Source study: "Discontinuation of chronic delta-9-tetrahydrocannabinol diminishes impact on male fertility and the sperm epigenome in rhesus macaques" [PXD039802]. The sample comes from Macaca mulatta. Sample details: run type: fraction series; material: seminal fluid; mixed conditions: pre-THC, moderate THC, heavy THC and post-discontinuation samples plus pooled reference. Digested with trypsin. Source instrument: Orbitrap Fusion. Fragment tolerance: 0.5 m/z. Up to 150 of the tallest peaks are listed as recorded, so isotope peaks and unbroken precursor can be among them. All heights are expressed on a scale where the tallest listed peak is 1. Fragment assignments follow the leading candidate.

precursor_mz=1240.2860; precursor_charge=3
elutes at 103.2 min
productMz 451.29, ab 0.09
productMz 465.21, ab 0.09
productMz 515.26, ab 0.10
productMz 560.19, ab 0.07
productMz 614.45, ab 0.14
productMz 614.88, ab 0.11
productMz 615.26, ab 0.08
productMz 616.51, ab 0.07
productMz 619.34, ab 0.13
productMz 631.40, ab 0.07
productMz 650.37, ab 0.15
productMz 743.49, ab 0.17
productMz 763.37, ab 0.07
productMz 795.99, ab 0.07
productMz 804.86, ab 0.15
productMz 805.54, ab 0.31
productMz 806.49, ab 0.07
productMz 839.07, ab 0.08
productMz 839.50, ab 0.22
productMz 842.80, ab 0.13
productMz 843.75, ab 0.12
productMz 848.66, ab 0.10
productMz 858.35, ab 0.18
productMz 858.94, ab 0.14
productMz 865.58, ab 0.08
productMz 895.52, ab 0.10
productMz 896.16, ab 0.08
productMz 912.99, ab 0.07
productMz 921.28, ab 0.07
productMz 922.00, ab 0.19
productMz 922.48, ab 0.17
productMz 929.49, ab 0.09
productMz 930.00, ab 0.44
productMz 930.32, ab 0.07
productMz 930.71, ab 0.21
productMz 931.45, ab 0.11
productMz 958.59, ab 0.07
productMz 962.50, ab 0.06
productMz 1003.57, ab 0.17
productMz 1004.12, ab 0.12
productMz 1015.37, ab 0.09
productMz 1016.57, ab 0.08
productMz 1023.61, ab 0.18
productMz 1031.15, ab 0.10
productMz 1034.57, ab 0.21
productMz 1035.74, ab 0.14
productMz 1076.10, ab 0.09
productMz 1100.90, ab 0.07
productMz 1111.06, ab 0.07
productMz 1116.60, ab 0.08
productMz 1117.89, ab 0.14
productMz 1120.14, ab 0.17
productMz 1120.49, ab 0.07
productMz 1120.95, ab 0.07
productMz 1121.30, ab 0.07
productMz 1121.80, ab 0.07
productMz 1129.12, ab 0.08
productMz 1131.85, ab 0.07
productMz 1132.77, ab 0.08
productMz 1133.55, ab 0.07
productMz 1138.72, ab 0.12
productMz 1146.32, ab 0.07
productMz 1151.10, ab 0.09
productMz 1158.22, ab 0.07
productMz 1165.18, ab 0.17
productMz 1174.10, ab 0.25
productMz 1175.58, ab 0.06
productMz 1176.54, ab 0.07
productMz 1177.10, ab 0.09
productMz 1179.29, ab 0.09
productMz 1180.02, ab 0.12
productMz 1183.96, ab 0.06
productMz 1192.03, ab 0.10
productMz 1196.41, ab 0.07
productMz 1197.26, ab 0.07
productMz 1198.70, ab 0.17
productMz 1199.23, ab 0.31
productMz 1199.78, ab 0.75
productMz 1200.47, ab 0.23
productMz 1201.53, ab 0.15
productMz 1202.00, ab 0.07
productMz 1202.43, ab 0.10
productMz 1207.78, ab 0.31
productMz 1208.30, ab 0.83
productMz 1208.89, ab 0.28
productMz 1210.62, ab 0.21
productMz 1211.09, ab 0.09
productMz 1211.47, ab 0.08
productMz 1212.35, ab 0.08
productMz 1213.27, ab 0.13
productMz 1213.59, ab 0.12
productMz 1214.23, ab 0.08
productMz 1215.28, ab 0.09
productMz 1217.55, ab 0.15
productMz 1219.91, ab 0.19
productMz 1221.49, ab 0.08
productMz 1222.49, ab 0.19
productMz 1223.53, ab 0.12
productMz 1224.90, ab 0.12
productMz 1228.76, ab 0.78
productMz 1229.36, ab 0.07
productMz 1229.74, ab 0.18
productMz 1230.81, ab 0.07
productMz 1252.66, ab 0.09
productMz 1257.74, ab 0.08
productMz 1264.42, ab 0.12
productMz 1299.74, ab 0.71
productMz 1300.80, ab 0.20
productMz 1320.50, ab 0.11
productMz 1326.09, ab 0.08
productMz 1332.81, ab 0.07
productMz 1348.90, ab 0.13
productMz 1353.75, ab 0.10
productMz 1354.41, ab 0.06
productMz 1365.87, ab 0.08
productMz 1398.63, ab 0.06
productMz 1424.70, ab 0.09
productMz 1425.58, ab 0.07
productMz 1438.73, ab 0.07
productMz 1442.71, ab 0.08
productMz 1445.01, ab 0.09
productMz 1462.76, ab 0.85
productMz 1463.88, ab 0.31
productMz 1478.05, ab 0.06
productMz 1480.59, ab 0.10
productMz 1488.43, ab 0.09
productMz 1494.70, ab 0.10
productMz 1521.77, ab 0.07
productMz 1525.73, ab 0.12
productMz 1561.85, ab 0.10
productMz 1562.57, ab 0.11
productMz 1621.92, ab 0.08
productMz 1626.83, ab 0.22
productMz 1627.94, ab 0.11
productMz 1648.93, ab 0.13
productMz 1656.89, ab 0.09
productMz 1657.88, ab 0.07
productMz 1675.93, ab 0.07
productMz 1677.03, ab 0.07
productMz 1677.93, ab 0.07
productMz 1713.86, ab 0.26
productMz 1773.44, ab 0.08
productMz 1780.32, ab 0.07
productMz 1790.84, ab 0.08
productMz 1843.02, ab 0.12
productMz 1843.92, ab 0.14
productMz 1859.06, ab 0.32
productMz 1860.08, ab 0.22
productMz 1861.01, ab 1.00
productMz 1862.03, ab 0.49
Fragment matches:
451.29	y1
614.45	y2
743.49	y3
929.49	y5
1228.76	y8
614.88	y8++
1299.74	y9
650.37	y9++
1462.76	y10
1561.85	y11
1648.93	y12
1859.06	y14
930.00	y14++
1003.57	y15++
1348.90	y22++
465.21	b1
619.34	b3
1023.61	b7
1138.72	b8
1252.66	b9
1424.70	b11
1525.73	b12
1626.83	b13
1713.86	b14
1861.01	b15
1129.12	b19++
848.66	b14-H2O++
1120.14	b19-H2O++
1210.62	b20++ or y8-H2O
1300.80	y9 isotope
1425.58	b11 isotope
1463.88	y10 isotope
1860.08	y14 isotope
1862.03	b15 isotope
Sequence: [TMTpro]-C[Carbamidomethyl]GPPPPIDNGDTTSFPLSVYAPDSSVEYK[TMTpro] 99%
Chemical formula: C154[13C]14H254N34[15N]4O54S; Calculated monoisotopic mass: 3717.8369 Da; Mass error: -0.2 ppm; Matched intensity: 38%; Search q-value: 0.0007; Measured neutral mass: 3717.836 Da